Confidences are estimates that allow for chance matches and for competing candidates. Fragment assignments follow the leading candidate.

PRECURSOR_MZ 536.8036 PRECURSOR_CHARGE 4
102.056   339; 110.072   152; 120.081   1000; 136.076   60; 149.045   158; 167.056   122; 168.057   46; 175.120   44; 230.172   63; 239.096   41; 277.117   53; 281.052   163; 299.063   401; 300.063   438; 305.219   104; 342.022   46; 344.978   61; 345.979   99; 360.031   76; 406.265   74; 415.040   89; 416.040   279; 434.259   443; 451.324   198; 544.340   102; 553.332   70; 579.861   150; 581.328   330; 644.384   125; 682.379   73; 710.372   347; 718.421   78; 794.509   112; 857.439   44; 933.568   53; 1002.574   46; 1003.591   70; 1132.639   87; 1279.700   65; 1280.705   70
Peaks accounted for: 102.056 immonium E | 110.072 immonium H | 120.081 immonium F | 277.117 internal FE | 406.265 a1 | 434.259 b1 | 451.324 y1 | 544.340 y6²⁺ | 553.332 a2 | 579.861 y7²⁺ | 581.328 b2 | 644.384 y8²⁺ | 682.379 a3 | 710.372 b3 | 794.509 y4 | 857.439 b4
Ranking:
- (tmtpro)-EFEFEAHRPFVK(tmtpro) (confidence 0.99)
Modifications: a TMTpro tag on the N-terminus and a TMTpro tag on K12; Formula: C89[13C]14H152N20[15N]4O25; Precursor error: +6.6 ppm; Explained intensity: 57%; Bond coverage: 8 of 11; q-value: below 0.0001; Neutral mass: 2143.185 Da; Residues whose order the peaks leave open: H7-R8, P9-V11

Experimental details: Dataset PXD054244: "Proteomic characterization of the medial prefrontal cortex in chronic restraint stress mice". Source species: Mus musculus. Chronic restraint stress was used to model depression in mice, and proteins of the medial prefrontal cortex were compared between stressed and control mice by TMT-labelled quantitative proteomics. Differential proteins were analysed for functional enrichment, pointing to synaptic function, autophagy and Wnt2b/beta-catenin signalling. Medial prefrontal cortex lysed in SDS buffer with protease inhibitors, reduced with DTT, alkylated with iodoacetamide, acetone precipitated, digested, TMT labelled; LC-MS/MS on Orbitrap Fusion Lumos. The digestion used trypsin. Acquisition was done on Orbitrap Fusion Lumos.